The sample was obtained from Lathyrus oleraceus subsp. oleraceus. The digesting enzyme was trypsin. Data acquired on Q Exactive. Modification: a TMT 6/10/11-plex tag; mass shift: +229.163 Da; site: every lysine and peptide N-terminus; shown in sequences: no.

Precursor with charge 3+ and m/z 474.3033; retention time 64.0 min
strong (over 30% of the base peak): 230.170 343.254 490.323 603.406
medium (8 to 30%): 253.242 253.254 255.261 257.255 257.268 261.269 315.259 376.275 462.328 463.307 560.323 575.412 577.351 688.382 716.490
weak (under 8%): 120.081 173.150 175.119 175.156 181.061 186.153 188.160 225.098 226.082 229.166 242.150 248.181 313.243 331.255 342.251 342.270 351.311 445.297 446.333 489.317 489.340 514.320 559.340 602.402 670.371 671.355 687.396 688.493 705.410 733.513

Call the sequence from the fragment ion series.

The precursor at m/z 474.3033, charge 3+, has a neutral mass of 1419.888 Da.

y ions, from the C-terminus, starting at water plus a proton (19.018):
y1 376.275: +357.257 = K(+229.16)
y2 463.307: +87.032 = S
y3 577.351: +114.044 = N
y4 705.410: +128.059 = Q
Beyond the last y ion, up to the whole peptide (MH+): 715.49 = a gap of unknown composition

From a start of one proton (1.007), the b ions read from the N-terminal end:
b1 343.254: +342.247 = L/I with the terminal +229.16
b2 490.323: +147.069 = F
b3 603.406: +113.083 = L/I
b4 716.490: +113.084 = L/I

The matching sequence is LFLLQNSK, which has a calculated mass of 1419.886 Da. These steps cannot tell L from I.

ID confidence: confident, 99%
Fragment annotation: 120.081: immonium F | 230.170: tag ion | 242.150: internal-LQ | 315.259: a1 | 343.254: b1 | 376.275: y1 | 445.297: y2-H2O | 462.328: a2 | 463.307: y2 | 490.323: b2 | 559.340: y3-H2O | 560.323: y3-NH3 | 575.412: a3 | 577.351: y3 | 603.406: b3 | 687.396: y4-H2O | 688.382: y4-NH3 | 688.493: a4 | 705.410: y4 | 716.490: b4